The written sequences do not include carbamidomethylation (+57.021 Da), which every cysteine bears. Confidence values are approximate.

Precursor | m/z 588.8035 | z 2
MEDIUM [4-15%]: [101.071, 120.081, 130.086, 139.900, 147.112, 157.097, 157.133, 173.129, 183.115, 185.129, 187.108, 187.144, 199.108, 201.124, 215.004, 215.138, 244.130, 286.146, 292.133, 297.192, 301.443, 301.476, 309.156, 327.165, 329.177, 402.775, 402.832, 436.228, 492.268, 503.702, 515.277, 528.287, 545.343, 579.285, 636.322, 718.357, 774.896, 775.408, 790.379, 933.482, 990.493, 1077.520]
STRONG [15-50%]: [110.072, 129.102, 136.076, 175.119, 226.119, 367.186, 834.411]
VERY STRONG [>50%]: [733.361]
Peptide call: VGSVTPAENFR
Posterior probability: 99%
Precursor error: -0.9 ppm | Matched intensity: 55% | Bond coverage: 8 of 10 | Observed mass: 1175.592 Da | Order not fixed by the main ion series: A7-E8, N9-F10
What each peak is:
y1 175.119
y3 436.228
y5 636.322
y6 733.361
y6++ 367.186
y7 834.411
y8 933.482
y10 1077.520
b2 157.097
b3 244.130
b3-H2O 226.119
a2 129.102
int(VT-CO) 173.129
int(SV) 187.108
int(TP) 199.108
int(VT) 201.124
imm(F) 120.081

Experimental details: This one is from Sus scrofa domesticus. Protease for the digest: trypsin. Mass spectrometer: Q Exactive HF. Fragmentation method: HCD.